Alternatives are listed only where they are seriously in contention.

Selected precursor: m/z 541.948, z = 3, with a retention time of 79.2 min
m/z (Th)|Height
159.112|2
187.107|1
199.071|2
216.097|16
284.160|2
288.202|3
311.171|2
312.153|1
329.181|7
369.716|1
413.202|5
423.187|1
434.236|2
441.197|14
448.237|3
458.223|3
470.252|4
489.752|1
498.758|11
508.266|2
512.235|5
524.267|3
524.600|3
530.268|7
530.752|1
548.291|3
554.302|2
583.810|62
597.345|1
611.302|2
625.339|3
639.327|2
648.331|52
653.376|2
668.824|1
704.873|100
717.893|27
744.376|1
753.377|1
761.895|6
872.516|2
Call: TNLEAVEEIAHQ[Deamidated]LR
Chance of being right: 98%
Competing matches: none found
Chemical formula: C69H114N20O25
Theoretical neutral mass: 1622.8264 Da
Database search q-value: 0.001
Residues the ladder does not order: H11-Q12, L13-R14
Peak identities:
199.071 → b2-NH3
216.097 → b2
288.202 → y2
311.171 → b3-H2O
312.153 → b3-NH3
329.181 → b3
369.716 → y6++
434.236 → y7++
441.197 → b4-NH3
458.223 → b4
470.252 → y12+++
489.752 → y8-H2O++
498.758 → y8++
508.266 → y13+++
512.235 → b5-NH3
548.291 → y9++
554.302 → y4
583.810 → y10++
611.302 → b6-NH3
625.339 → y5
639.327 → y11-H2O++
648.331 → y11++
668.824 → b12++
704.873 → y12++
753.377 → y13-NH3++
761.895 → y13++

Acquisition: The proteins were cleaved with trypsin. Instrument: LTQ Orbitrap Velos (fragmentation by CID).